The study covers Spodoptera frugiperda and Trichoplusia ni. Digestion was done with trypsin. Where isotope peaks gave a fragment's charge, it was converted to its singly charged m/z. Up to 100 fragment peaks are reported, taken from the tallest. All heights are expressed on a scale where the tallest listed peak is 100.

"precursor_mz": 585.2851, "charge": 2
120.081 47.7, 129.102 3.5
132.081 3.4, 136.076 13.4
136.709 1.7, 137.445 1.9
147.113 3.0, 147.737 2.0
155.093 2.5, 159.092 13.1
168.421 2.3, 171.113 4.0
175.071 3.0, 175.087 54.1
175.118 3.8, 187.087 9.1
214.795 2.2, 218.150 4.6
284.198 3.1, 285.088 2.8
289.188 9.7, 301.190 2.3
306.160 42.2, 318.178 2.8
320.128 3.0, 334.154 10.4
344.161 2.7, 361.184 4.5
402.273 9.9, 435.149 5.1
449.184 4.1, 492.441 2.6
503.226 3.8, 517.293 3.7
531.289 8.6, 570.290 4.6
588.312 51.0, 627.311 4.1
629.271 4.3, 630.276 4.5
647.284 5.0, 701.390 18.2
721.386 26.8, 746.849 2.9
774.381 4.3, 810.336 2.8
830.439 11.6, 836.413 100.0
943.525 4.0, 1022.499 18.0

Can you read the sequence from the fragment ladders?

Converting the precursor at m/z 585.2851 (2+) to neutral mass gives 1168.556 Da.

Series: y; read from: C-terminus; start: water plus a proton (19.018):
y1 147.113: +128.095 = K
y2 218.150: +71.037 = A
y3 289.188: +71.038 = A
y4 402.273: +113.085 = L/I
y5 517.293: +115.020 = D
y7 721.386: +204.093 = maybe F + G; order not shown
y8 836.413: +115.027 = D
y9 1022.499: +186.086 = W
How far from the last y ion to MH+? 147.06 = F

b series | from N-terminus | start H+ (1.007):
b2 334.154: +333.147 = maybe F + W; order not shown
b3 449.184: +115.030 = D

These steps get as far as FWD{204.093}DLAAK, leaving the gaps open. Leu and Ile weigh the same, so both are written L.

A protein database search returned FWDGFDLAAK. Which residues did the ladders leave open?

204.093 Da is GF, whose residues add up to 204.090.
Peptide mass: 1168.555 Da (calculated).

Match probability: 99%
Interpreted peaks:
- 147.113: y1
- 218.150: y2
- 289.188: y3
- 402.273: y4
- 517.293: y5
- 721.386: y7
- 836.413: y8
- 1022.499: y9
- 334.154: b2
- 449.184: b3
- 129.102: y1-H2O
- 306.160: a2
- 435.149: internal DGFD
- 120.081: imm. F
- 159.092: imm. W